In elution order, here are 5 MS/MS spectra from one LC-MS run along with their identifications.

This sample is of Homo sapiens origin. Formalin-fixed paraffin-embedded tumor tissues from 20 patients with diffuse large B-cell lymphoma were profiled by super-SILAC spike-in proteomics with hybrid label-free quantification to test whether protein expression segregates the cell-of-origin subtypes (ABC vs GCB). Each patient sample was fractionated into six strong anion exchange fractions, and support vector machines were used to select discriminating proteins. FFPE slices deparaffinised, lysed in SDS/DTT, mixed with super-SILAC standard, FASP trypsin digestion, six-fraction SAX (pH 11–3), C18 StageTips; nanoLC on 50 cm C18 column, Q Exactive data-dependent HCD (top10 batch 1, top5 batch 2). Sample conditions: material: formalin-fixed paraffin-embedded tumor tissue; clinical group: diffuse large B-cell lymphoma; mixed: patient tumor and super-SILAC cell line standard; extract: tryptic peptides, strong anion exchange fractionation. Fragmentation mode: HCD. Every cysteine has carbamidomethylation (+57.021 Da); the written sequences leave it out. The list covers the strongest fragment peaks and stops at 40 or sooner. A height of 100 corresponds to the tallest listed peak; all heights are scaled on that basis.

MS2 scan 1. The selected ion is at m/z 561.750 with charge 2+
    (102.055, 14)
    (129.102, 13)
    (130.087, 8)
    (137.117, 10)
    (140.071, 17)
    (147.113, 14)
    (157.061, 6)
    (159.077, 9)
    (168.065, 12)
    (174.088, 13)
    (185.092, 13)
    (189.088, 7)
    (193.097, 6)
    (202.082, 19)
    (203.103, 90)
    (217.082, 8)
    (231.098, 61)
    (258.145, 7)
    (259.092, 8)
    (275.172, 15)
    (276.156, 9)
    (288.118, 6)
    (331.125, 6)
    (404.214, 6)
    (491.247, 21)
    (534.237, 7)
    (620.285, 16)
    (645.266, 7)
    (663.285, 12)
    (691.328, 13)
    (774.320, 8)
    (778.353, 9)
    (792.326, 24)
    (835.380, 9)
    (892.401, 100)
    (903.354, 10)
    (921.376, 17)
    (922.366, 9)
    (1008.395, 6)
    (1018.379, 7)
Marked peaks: 147.113 y1 +K | 275.172 y3 +GA | 404.214 y4 +E | 491.247 y5 +S | 620.285 y6 +E | 691.328 y7 +A | 778.353 y8 +S | 835.380 y9 +G | 892.401 y10 +G | 231.098 b2 +TE | 288.118 b3 +G | 129.102 y1-H2O | 130.087 y1-NH3 | 258.145 y3-NH3 | 203.103 a2 | 159.077 internal SA | 189.088 internal ES-CO | 202.082 internal GGS | 217.082 internal ES | 331.125 internal EGGS | 102.055 imm(E)
Proposed peptides:
* TEGGSAESEGAK (confident, 99%)

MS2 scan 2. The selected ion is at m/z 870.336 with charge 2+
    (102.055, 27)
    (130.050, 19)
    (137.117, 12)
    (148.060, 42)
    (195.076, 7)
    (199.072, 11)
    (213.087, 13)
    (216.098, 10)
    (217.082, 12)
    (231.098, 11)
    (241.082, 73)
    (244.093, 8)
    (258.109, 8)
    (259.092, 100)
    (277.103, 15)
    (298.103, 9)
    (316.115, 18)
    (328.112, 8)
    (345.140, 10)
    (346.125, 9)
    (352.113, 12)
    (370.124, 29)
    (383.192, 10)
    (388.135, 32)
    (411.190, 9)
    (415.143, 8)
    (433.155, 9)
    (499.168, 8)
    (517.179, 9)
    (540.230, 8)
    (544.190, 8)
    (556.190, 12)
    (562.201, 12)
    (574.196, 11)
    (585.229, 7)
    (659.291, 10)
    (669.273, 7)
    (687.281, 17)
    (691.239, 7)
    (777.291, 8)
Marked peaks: 148.060 y1 +Q(+0.98) | 277.103 y2 +E | 259.092 b2 +EE | 388.135 b3 +E | 517.179 b4 +E | 574.196 b5 +G | 687.281 b6 +I | 130.050 y1-H2O | 691.239 y6-H2O | 241.082 b2-H2O | 370.124 b3-H2O | 499.168 b4-H2O | 556.190 b5-H2O | 669.273 b6-H2O | 102.055 a1 | 231.098 a2 | 659.291 a6 | 199.072 internal ES-H2O | 216.098 internal SQ | 217.082 internal ES | 258.109 internal QE | 298.103 internal EEG-H2O | 316.115 internal EEG | 328.112 internal SEE-H2O | 345.140 internal SQE | 346.125 internal SEE | 433.155 internal ESSE
Proposed peptides:
* EEEEGISQESSEEEQ(+0.98) (confident, 98%)

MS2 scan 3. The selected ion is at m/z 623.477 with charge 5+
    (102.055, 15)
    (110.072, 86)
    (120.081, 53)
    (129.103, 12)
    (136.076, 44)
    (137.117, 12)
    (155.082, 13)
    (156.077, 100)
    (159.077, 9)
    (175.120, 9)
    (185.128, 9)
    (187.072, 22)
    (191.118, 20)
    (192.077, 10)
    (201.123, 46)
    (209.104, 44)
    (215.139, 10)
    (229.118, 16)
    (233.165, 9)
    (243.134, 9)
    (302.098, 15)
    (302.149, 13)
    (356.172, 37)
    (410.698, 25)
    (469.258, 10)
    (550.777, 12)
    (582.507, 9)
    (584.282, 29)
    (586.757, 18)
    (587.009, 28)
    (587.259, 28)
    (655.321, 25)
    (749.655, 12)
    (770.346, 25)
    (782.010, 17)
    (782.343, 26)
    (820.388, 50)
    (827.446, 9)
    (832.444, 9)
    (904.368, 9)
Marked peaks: 156.077 y1 +H | 749.655 y19+++ | 782.010 y20+++ +P | 209.104 b2 +AH | 356.172 b3 +F | 469.258 b4 +L | 584.282 b5 +D | 655.321 b6 +A | 770.346 b7 +D | 155.082 internal PG | 159.077 internal GT | 187.072 internal DA | 201.123 internal IS | 215.139 internal TI | 229.118 internal LD | 302.098 internal DAD | 302.149 internal PGF | 110.072 imm(H) | 120.081 imm(F) | 136.076 imm(Y) | 782.343 y20+++ isotope
Proposed peptides:
* AHFLDADPGFVHSDGTISHHDM(+15.99)YDYLH (probable, 90%)

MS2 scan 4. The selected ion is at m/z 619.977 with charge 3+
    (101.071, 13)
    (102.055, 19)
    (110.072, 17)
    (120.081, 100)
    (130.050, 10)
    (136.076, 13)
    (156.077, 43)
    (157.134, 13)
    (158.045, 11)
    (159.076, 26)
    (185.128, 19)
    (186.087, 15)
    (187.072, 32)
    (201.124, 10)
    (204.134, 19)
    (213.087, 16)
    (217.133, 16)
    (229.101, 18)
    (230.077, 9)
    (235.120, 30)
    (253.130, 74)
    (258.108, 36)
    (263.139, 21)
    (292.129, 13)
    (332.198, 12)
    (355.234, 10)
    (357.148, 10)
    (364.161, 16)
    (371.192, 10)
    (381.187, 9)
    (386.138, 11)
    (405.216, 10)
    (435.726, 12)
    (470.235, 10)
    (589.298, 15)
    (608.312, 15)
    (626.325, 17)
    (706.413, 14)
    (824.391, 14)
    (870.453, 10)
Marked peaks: 156.077 y1 +H | 253.130 y2 +P | 381.187 y3 +Q | 608.312 y5 +NL | 824.391 y7 +SE | 187.072 b2 +N(+0.98)A | 258.108 b3 +A | 371.192 b4 +L | 589.298 b6 +FA | 235.120 y2-H2O | 364.161 y3-NH3 | 159.076 a2 | 157.134 internal AL-CO | 185.128 internal AL | 186.087 internal GQ | 332.198 internal ALF | 101.071 imm(Q) | 102.055 imm(E) | 110.072 imm(H) | 120.081 imm(F)
Proposed peptides:
* N(+0.98)AALFALGQFSENLQPH (confident, 99%)

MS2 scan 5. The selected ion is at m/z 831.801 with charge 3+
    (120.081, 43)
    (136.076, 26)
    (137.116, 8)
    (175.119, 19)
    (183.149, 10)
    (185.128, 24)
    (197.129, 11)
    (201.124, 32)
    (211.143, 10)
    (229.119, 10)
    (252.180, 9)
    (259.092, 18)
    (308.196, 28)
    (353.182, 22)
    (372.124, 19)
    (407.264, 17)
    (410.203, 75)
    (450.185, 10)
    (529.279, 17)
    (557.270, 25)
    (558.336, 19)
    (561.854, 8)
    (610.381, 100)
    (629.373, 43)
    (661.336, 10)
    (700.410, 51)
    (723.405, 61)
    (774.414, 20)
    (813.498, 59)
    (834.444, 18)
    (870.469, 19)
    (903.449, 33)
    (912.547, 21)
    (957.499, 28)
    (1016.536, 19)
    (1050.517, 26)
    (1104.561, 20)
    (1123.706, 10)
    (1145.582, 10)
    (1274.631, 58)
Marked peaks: 175.119 y1 +R | 558.336 y5 | 629.373 y6 +A | 700.410 y7 +A | 813.498 y8 +L | 561.854 y11++ +PLV | 610.381 y12++ +P | 661.336 b6 | 774.414 b7 +I | 903.449 b8 +E | 1016.536 b9 +L | 1145.582 b10 +E | 1274.631 b11 +E | 197.129 a2 | 183.149 internal PL-CO | 185.128 internal LA | 211.143 internal PL | 259.092 internal EE | 308.196 internal PPL | 407.264 internal PPLV
Proposed peptides:
* (-17.03)-QLELHGIELEEPPLVLAAANVVR (probable, 90%)